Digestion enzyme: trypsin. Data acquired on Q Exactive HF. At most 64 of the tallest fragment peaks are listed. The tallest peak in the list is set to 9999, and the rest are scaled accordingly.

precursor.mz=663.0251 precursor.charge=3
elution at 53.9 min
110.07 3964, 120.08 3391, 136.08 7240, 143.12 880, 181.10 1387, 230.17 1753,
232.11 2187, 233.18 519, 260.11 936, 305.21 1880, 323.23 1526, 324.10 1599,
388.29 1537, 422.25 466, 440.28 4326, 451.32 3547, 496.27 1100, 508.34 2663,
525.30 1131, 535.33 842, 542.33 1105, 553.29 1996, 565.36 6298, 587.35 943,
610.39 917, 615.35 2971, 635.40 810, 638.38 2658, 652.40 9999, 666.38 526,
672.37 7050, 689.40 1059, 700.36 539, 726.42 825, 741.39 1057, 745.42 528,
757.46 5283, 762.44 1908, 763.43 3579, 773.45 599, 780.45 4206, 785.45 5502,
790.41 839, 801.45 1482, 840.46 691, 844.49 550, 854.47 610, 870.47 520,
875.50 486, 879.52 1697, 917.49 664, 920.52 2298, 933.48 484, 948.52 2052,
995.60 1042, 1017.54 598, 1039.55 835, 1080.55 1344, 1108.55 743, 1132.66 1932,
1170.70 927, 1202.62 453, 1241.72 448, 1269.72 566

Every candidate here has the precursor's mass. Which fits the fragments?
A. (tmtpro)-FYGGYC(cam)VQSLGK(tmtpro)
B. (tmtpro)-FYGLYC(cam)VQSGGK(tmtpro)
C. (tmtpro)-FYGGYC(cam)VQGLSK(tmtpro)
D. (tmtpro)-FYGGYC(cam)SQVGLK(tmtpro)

Select B ((tmtpro)-FYGLYC(cam)VQSGGK(tmtpro)).

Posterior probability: 99%
Annotation: [(120.08, "imm F"), (136.08, "imm Y"), (232.11, "int(C(cam)V-CO)"), (260.11, "int(C(cam)V)"), (305.21, "whole tag"), (324.10, "int(YC(cam))"), (451.32, "y1"), (508.34, "y2"), (565.36, "y3"), (587.35, "a2"), (615.35, "b2"), (652.40, "y4"), (672.37, "b3"), (757.46, "a4"), (762.44, "y5-H2O"), (763.43, "y5-NH3"), (780.45, "y5"), (785.45, "b4"), (879.52, "y6"), (920.52, "a5"), (948.52, "b5"), (1039.55, "y7"), (1080.55, "a6"), (1108.55, "b6"), (1202.62, "y8")]